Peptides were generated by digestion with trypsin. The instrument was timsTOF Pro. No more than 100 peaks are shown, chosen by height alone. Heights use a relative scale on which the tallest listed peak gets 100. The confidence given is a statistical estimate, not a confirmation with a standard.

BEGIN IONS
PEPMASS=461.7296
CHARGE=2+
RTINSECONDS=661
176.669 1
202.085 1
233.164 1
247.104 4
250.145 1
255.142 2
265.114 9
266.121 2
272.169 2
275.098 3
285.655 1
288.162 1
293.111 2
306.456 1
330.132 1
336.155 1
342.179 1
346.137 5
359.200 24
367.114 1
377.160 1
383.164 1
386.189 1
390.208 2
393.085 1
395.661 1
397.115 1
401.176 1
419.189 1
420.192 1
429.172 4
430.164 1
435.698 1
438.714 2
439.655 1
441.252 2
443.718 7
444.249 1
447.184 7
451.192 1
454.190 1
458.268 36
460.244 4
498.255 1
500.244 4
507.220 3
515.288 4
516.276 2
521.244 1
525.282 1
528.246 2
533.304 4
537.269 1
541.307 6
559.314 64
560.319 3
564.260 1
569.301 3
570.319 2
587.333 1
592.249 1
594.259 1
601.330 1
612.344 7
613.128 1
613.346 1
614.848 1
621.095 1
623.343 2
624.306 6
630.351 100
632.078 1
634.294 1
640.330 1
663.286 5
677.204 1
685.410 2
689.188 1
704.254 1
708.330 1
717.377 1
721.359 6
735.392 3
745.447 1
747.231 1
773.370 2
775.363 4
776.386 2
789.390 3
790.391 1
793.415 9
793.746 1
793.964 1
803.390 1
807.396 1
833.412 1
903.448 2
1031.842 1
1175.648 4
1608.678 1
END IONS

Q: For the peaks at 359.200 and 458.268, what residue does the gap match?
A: Between the peaks lies a gap of 99.068, matching valine (V), for which the residue mass is 99.068.

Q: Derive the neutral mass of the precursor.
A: The neutral mass is 921.445 Da, from (m/z − 1.00728) × 2.

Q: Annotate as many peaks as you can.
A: 272.17 y2, 359.20 y3, 458.27 y4, 559.31 y5, 630.35 y6, 793.42 y7, 293.11 b2, 564.26 b5, 807.40 b7, 255.14 y2-NH3, 541.31 y5-H2O, 612.34 y6-H2O, 776.39 y7-NH3, 275.10 b2-H2O, 346.14 b3-H2O, 447.18 b4-H2O, 265.11 a2, 336.16 a3, 444.25 int TVSR, 560.32 y5 iso1, 613.35 y6-H2O iso1

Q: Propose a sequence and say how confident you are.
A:
#1 EYATVSRP (99%)

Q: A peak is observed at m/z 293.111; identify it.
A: m/z 293.111, ion b2, the first 2 residues (EY), charge 1+.